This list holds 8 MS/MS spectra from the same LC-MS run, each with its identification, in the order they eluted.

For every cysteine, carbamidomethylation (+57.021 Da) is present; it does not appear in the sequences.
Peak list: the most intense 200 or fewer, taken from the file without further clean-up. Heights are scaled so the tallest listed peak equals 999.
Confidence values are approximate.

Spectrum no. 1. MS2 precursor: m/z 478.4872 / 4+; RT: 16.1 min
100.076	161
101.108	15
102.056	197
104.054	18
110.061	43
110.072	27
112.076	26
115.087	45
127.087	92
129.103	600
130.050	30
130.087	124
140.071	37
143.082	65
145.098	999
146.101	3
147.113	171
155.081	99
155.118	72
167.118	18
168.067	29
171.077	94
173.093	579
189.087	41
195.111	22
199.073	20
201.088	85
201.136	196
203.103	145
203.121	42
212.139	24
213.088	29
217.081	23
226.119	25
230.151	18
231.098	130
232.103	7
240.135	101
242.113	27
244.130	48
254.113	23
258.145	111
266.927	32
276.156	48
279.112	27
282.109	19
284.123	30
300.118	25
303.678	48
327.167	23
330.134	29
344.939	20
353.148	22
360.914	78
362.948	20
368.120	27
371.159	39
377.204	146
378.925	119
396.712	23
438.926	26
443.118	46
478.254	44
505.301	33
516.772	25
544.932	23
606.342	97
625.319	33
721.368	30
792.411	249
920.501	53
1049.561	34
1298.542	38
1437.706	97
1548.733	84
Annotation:
y1: 147.113
y2: 276.156
y3: 377.204
y4: 505.301
y5: 606.342
y5++: 303.678
y6: 721.368
y7: 792.411
y7++: 396.712
y8: 920.501
y9: 1049.561
y11++: 625.319
y13: 1437.706
b2: 173.093
b3: 244.130
y1-H2O: 129.103
y1-NH3: 130.087
y2-H2O: 258.145
y9-NH3++: 516.772
y14-H2O: 1548.733
b2-H2O: 155.081
b3-H2O: 226.119
b4-H2O: 327.167
a2: 145.098
int. AA-CO: 115.087
int. AA: 143.082
int. ST-H2O: 171.077
int. ST: 189.087
int. ES-H2O: 199.073
int. AE: 201.088
int. TE-CO: 203.103
int. TK-H2O: 212.139
int. TE-H2O: 213.088
int. ES: 217.081
int. TK: 230.151
int. TE: 231.098
immonium K: 101.108
immonium E: 102.056
a2 isotope: 146.101
int. TE isotope: 232.103
Peptide: TAATESTAEEKADTKTEK
Conf.: 0.99
Modified residues: none; Precursor mass error: +4.2 ppm; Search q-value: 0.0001; Observed mass: 1909.920 Da

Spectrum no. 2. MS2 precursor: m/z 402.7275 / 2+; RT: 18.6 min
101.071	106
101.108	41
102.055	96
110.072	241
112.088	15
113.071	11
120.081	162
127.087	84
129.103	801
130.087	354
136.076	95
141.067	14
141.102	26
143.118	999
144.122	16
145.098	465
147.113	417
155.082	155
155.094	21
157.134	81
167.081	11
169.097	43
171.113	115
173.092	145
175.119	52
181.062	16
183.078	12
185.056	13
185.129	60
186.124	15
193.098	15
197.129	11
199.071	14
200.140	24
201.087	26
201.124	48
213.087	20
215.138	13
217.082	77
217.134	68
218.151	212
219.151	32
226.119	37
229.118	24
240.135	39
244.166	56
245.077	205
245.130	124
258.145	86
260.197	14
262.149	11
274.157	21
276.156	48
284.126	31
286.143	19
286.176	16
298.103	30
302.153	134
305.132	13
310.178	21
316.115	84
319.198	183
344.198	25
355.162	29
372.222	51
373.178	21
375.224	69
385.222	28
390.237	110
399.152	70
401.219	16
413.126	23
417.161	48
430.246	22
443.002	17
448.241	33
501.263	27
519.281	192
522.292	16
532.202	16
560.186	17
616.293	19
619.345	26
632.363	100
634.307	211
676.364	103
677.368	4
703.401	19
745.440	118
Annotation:
y1: 147.113
y2: 218.151
y3: 319.198
y4: 448.241
y5: 519.281
y6: 632.363
y7: 703.401
b2: 173.092
b3: 286.176
y1-H2O: 129.103
y1-NH3: 130.087
y2-H2O: 200.140
y2-NH3: 201.124
y5-H2O: 501.263
b2-H2O: 155.082
a2: 145.098
immonium K: 101.108
immonium E: 102.055
Peptide: TALAETAK
Conf.: 0.99
Modified residues: none; Precursor mass error: +1.9 ppm; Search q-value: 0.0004; Observed mass: 803.440 Da
Probably co-isolated: KGPFVEK [z=2] - b2 186.124, y2 276.156, y3 375.224, b4 430.246, y4 522.292, y5 619.345, y6 676.364

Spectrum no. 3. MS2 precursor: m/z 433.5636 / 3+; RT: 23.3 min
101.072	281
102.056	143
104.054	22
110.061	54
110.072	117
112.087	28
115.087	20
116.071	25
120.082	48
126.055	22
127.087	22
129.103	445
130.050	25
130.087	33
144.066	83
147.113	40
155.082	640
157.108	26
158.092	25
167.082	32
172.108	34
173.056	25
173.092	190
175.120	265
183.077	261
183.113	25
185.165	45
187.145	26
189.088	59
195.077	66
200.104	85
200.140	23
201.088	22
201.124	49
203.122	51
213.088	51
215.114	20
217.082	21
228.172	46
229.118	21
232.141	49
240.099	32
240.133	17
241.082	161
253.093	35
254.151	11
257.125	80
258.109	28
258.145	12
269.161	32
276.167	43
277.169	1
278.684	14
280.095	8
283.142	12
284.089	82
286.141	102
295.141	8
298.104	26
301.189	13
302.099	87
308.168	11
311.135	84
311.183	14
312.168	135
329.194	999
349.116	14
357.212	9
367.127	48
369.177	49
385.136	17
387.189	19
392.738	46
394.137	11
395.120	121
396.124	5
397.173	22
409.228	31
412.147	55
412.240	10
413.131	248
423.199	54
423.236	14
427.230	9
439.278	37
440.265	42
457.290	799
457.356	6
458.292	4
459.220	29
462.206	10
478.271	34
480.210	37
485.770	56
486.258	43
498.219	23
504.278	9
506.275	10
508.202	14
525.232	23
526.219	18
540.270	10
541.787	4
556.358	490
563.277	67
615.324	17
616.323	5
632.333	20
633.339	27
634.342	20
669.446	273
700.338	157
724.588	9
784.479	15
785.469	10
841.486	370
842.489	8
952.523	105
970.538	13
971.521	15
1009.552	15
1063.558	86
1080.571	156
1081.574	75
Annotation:
y1: 175.120
y2: 232.141
y3: 329.194
y4: 457.290
y5: 556.358
y5++: 278.684
y6: 669.446
y7++: 392.738
y8: 841.486
y9: 970.538
y9++: 485.770
b2: 201.088
y1-H2O: 157.108
y1-NH3: 158.092
y2-NH3: 215.114
y3-H2O: 311.183
y3-NH3: 312.168
y4-H2O: 439.278
y4-NH3: 440.265
y8-H2O++: 412.240
y9-H2O: 952.523
b2-H2O: 183.077
b3-H2O: 311.135
a1: 102.056
a2: 173.092
int. PG-CO: 127.087
int. PG: 155.082
int. AQ-CO: 172.108
int. GD: 173.056
int. AQ: 200.104
int. DL-CO: 201.124
int. VK: 228.172
int. DL: 229.118
int. QE-H2O: 240.099
int. QE: 258.109
int. EGD-H2O: 284.089
int. GDL: 286.141
int. EGD: 302.099
immonium Q: 101.072
immonium R-NH3: 112.087
y4 isotope: 458.292
y8 isotope: 842.489
Peptide: EAQEGDLVKPGR
Conf.: 0.99
Modified residues: none; Precursor mass error: +4.9 ppm; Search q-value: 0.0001; Observed mass: 1297.669 Da

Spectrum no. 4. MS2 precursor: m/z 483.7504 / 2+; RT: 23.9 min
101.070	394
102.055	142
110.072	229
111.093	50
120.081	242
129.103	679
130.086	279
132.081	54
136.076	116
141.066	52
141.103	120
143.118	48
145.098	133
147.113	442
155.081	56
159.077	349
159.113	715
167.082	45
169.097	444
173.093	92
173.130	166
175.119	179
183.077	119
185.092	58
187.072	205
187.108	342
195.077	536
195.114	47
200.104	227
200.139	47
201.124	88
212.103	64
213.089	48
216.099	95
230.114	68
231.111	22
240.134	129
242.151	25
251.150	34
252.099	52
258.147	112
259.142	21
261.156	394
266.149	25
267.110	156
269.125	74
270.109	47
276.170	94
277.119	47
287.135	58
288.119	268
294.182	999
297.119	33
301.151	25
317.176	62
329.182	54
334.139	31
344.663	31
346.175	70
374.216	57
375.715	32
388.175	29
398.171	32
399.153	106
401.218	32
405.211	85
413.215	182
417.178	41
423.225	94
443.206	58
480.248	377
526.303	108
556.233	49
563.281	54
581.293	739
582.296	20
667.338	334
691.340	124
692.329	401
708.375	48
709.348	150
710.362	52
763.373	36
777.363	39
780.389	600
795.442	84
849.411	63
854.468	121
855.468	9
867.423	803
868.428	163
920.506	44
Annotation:
y1: 147.113
y2: 294.182
y3: 423.225
y4: 480.248
y5: 581.293
y6: 709.348
y7: 780.389
y8: 867.423
b2: 187.108
b3: 258.147
y1-H2O: 129.103
y1-NH3: 130.086
y2-H2O: 276.170
y3-H2O: 405.211
y5-H2O: 563.281
y6-H2O: 691.340
y6-NH3: 692.329
y6-H2O++: 346.175
y8-H2O: 849.411
b2-H2O: 169.097
b3-H2O: 240.134
a2: 159.113
int. SA-H2O: 141.066
int. SA: 159.077
int. GE: 187.072
int. AQ: 200.104
int. QT-H2O: 212.103
int. QT: 230.114
int. SAQ-H2O: 269.125
int. TGE-H2O: 270.109
int. EF: 277.119
int. SAQ: 287.135
int. TGE: 288.119
int. AQT: 301.151
int. GEF: 334.139
immonium Q: 101.070
immonium E: 102.055
immonium F: 120.081
y5 isotope: 582.296
y8 isotope: 868.428
Peptide: VSAQTGEFK
Conf.: 0.99
Modified residues: none; Precursor mass error: +4.6 ppm; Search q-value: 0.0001; Observed mass: 965.486 Da

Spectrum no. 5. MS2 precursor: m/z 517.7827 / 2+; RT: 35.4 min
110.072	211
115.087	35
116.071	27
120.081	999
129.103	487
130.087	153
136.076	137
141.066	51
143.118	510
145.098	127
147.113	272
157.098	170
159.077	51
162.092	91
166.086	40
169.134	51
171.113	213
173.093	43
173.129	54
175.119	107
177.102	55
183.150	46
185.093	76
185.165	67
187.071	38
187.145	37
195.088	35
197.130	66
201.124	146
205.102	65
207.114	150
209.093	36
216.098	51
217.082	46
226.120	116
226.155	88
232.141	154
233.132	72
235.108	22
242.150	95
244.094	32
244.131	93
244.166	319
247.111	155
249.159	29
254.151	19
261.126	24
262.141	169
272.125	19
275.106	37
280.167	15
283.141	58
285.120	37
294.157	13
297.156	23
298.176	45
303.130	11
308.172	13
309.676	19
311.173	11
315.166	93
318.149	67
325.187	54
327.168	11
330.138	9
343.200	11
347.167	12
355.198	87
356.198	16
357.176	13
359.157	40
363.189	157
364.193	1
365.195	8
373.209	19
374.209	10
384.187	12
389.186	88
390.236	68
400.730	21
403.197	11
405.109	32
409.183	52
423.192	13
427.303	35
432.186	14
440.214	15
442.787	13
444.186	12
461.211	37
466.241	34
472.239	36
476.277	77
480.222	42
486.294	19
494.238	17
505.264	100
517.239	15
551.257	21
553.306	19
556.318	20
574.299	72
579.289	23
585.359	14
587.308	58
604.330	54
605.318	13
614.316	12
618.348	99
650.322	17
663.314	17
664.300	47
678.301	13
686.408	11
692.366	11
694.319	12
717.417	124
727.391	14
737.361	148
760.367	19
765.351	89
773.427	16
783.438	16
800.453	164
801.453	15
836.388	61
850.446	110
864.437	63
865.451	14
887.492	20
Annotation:
y1: 147.113
y2: 262.141
y3: 363.189
y4: 476.277
y5: 604.330
y6: 717.417
b2: 171.113
b3: 318.149
b7: 773.427
y1-H2O: 129.103
y1-NH3: 130.087
y2-H2O: 244.131
y5-NH3: 587.308
y5-NH3++: 294.157
y7-CH4SO: 800.453
b3-CH4SO: 254.151
a2: 143.118
int. QIT-H2O: 325.187
int. QIT: 343.200
int. M[Oxidation]IQ: 389.186
y3 isotope: 364.193
y7-CH4SO isotope: 801.453
Peptide: AVM[Oxidation]IQITDK
Conf.: 0.99
Modified residues: oxidation on M3; Precursor mass error: +3.0 ppm; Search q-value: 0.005; Observed mass: 1033.551 Da
Probably co-isolated: ADGLHGVDAVIDKDK [z=3] - b2 187.071, b3 244.094, b4 357.176, y3 390.236, b5 494.238, y4 505.264, b6 551.257, y5 618.348, b8 765.351, b9 836.388

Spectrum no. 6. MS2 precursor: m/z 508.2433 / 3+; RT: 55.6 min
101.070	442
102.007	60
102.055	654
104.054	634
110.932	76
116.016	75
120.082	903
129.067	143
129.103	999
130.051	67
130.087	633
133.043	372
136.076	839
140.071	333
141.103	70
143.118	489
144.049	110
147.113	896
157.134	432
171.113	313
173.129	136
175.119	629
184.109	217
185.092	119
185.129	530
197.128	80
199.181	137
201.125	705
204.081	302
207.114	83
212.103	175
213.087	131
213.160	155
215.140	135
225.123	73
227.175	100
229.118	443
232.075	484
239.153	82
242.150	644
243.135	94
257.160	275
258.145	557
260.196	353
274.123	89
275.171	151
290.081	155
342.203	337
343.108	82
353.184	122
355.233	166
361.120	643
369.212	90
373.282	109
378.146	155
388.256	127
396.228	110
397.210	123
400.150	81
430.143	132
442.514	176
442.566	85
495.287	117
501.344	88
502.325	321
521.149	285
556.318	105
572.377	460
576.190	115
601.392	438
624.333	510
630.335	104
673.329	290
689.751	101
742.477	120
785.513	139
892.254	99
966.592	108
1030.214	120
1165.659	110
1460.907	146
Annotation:
y1: 147.113
y2: 275.171
y3: 388.256
y4: 501.344
y5: 572.377
y7: 742.477
b2: 232.075
b3: 361.120
b4: 521.149
y1-H2O: 129.103
y1-NH3: 130.087
y2-H2O: 257.160
y2-NH3: 258.145
y12-NH3++: 673.329
b3-H2O: 343.108
a1: 133.043
a2: 204.081
int. GLA: 242.150
int. LLQ: 355.233
immonium Q: 101.070
immonium E: 102.055
immonium M: 104.054
Peptide: CAECMEGLALLQK
Conf.: 0.99
Modified residues: only the fixed ones; Precursor mass error: +6.0 ppm; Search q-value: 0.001; Observed mass: 1521.708 Da

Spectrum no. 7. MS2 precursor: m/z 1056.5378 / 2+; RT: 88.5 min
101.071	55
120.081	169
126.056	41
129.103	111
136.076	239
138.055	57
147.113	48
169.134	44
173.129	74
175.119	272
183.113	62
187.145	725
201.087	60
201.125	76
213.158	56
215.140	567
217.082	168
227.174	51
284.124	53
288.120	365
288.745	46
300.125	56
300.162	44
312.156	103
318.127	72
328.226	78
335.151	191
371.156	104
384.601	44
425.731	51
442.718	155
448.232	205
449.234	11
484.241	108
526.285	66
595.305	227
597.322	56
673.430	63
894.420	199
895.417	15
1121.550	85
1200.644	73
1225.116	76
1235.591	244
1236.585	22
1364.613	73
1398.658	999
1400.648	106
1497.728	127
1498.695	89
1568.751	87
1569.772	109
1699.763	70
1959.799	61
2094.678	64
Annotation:
y1: 175.119
y2: 335.151
y3: 448.232
y4: 595.305
y7: 894.420
y9: 1121.550
y10: 1235.591
y11: 1398.658
y12: 1497.728
y13: 1568.751
b2: 215.140
b3: 328.226
y2-NH3: 318.127
b5-H2O: 526.285
b6-H2O: 597.322
b11-H2O: 1200.644
a2: 187.145
int. IS-CO: 173.129
int. IS-H2O: 183.113
int. EA: 201.087
int. IS: 201.125
int. SE: 217.082
int. II: 227.174
int. SEA: 288.120
immonium F: 120.081
immonium Y: 136.076
y3 isotope: 449.234
y7 isotope: 895.417
y10 isotope: 1236.585
Peptide: TIISEAVYNNLNNAFICR
Conf.: 0.99
Modified residues: only the fixed ones; Precursor mass error: +6.7 ppm; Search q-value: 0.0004; Observed mass: 2111.061 Da

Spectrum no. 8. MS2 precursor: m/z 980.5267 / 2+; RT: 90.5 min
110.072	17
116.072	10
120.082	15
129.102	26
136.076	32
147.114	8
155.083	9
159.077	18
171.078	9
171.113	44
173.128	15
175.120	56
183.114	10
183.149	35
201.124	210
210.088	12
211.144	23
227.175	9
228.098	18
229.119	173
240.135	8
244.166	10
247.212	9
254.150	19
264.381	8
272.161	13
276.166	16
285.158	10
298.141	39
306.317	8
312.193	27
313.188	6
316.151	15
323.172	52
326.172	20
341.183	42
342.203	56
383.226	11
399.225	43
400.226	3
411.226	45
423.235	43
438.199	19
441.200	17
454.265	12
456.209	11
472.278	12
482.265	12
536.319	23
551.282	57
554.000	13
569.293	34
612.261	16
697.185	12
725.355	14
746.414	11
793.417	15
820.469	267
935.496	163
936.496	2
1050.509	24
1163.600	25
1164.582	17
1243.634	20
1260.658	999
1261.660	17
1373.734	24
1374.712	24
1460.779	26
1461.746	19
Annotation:
y1: 175.120
y2: 276.166
y3: 423.235
y4: 536.319
y7: 820.469
y8: 935.496
y10: 1163.600
y11: 1260.658
y12: 1373.734
y13: 1460.779
b2: 229.119
b3: 342.203
b4: 399.225
y6-NH3: 746.414
y11-NH3: 1243.634
b5-H2O: 482.265
b6-H2O: 569.293
a2: 201.124
int. GT: 159.077
int. LG: 171.113
int. IP-CO: 183.149
int. IP: 211.144
int. IL: 227.175
int. LGT-H2O: 254.150
int. LGT: 272.161
int. GNL: 285.158
int. PLD: 326.172
int. PLDD: 441.200
int. PLDDGN: 612.261
immonium F: 120.082
b4 isotope: 400.226
y8 isotope: 936.496
y11 isotope: 1261.660
Peptide: DILGTSIPLDDGNLLFTR
Conf.: 0.99
Modified residues: none; Precursor mass error: +3.8 ppm; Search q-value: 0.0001; Observed mass: 1959.039 Da

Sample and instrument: Conditions of this sample: organism: Treponema sp. T19; material: cell pellet. The protease used was trypsin. The instrument was Q Exactive.